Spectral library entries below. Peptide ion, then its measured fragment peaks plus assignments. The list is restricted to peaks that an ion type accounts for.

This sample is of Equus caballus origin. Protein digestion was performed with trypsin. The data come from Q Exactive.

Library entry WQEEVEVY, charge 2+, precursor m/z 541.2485
{136.076, 100} <imm(Y)>
{182.082, 73} <y1>
{159.092, 47} <imm(W)>
{102.056, 22} <imm(E)>
{298.120, 21} <b2-17>
{315.146, 19} <b2>
{444.190, 11} <b3>
{387.151, 7} <QEE internal>
{358.162, 7} <EEV internal>
{101.072, 7} <imm(Q)>
{340.151, 6} <EEV-18 internal>
{573.231, 6} <b4>
{281.151, 5} <y2>
Reliability: almost certain

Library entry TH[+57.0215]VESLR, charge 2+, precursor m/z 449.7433
{603.348, 100} <y5>
{296.136, 89} <b2>
{175.120, 84} <y1>
{399.218, 65} <y6^2>
{158.093, 34} <y1-17>
{504.279, 32} <y4>
{375.236, 20} <y3>
{201.124, 15} <SL internal>
{112.087, 13} <imm(R-17)>
{395.204, 11} <b3>
{173.129, 11} <SL-28 internal>
{110.072, 10} <imm(H)>
{278.125, 10} <b2-18>
{266.162, 9} <H[+57.0215]V-28 internal>
{294.156, 9} <H[+57.0215]V internal>
{271.177, 8} <y2-17>
{268.141, 5} <a2>
Reliability: highly likely

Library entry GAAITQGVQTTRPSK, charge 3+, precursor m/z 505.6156
{101.072, 100} <a2>
{129.066, 80} <b2>
{129.103, 75} <y1-18>
{200.103, 68} <b3>
{973.544, 67} <y9>
{817.454, 58} <y7>
{157.134, 51} <AI-28 internal>
{689.397, 44} <y6>
{230.114, 44} <TQ internal>
{287.135, 28} <TQG internal>
{331.198, 20} <y3>
{542.794, 18} <y10-17^2>
{601.830, 16} <y11^2>
{588.348, 14} <y5>
{800.430, 13} <y7-17>
{185.129, 12} <AI internal>
{212.104, 11} <TQ-18 internal>
{147.113, 11} <y1>
{400.717, 10} <y7-17^2>
{285.156, 10} <QGV internal>
{916.521, 9} <y8>
{956.515, 9} <y9-17>
{130.087, 9} <y1-17>
{215.139, 9} <IT internal>
{185.093, 8} <PS internal>
{1101.597, 8} <y10>
{186.088, 7} <QG internal>
Reliability: almost certain